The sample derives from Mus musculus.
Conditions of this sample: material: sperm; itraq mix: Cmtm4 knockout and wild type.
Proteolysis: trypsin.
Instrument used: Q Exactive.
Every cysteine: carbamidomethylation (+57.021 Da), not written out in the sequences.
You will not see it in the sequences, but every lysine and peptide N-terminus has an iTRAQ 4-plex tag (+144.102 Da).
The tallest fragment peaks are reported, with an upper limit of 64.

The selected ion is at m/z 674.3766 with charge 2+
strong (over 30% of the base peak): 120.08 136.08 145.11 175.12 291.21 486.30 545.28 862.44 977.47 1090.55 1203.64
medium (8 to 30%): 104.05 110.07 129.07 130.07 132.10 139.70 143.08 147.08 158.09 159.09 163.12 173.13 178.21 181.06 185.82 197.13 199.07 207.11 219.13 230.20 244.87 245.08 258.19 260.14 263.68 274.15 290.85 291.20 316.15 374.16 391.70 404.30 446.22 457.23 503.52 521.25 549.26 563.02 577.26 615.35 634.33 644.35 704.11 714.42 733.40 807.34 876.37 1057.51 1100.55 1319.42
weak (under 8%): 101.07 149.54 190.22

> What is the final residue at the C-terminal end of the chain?
Residue: arginine (R).

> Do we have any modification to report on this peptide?
None.

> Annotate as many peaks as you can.
101.07: imm(Q) | 104.05: imm(M) | 145.11: whole tag | 158.09: y1-NH3+ | 175.12: y1+ | 230.20: a1+ | 258.19: b1+ | 457.23: int. LDEV | 486.30: b3+ | 521.25: y4+ | 615.35: b4+ | 634.33: y5+ | 714.42: b5+ | 733.40: y6+ | 862.44: y7+ | 977.47: y8+ | 1090.55: y9+

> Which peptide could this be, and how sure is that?
LLDEVIQSMR - confident

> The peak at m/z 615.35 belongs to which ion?
m/z 615.35 corresponds to b4+, i.e. the first 4 residues (LLDE), charge 1+.

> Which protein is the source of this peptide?
Exosome complex component RRP43 (Exosc8, Q9D753), residues 265 to 274.

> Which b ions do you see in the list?
b1, b3, b4 and b5.